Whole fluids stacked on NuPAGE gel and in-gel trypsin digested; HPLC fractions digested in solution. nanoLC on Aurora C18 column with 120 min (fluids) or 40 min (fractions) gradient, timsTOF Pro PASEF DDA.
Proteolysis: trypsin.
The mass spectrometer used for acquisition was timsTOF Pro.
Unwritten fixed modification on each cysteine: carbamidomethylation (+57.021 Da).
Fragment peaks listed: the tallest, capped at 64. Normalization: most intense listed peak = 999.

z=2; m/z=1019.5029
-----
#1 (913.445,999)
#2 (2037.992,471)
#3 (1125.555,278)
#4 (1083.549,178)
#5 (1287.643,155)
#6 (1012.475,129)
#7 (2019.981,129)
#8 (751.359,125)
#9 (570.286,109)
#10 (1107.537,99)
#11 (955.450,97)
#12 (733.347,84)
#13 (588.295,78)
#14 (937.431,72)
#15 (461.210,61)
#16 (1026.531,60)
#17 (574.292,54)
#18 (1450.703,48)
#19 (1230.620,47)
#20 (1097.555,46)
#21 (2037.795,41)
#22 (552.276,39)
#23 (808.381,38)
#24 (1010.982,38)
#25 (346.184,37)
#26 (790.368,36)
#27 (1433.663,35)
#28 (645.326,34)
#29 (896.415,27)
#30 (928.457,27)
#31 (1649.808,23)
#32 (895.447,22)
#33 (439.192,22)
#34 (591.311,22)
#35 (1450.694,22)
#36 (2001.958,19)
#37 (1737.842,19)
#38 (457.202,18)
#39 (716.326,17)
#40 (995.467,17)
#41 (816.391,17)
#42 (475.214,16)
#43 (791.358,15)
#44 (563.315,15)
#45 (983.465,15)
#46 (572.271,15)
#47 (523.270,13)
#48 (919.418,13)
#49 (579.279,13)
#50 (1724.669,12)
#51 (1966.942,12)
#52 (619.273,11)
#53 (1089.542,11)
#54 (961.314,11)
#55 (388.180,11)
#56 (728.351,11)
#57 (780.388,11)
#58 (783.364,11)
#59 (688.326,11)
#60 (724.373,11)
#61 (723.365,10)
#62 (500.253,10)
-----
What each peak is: 346.18 is y3; 461.21 is y4; 574.29 is y5; 645.33 is y6; 816.39 is y8; 913.45 is y9; 1026.53 is y10; 1083.55 is y11; 1230.62 is y12; 1287.64 is y13; 1450.70 is y14; 1737.84 is y17; 1966.94 is y19; 388.18 is b4; 475.21 is b5; 588.30 is b6; 751.36 is b7; 808.38 is b8; 955.45 is b9; 1012.48 is b10; 1125.56 is b11; 896.42 is y9-NH3; 1433.66 is y14-NH3; 457.20 is b5-H2O; 570.29 is b6-H2O; 733.35 is b7-H2O; 790.37 is b8-H2O; 791.36 is b8-NH3; 937.43 is b9-H2O; 1107.54 is b11-H2O; 723.37 is a7; 780.39 is a8; 1097.56 is a11; 1010.98 is precursor-NH3^2+; 2037.99 is precursor
What it could be:
- ATQSSLYGFGIPGNAIDGNR (confident, 99%)
Mods: none | Calculated mass: 2036.9916 Da | Precursor error: -0.2 ppm | Bonds covered: 15 of 19 | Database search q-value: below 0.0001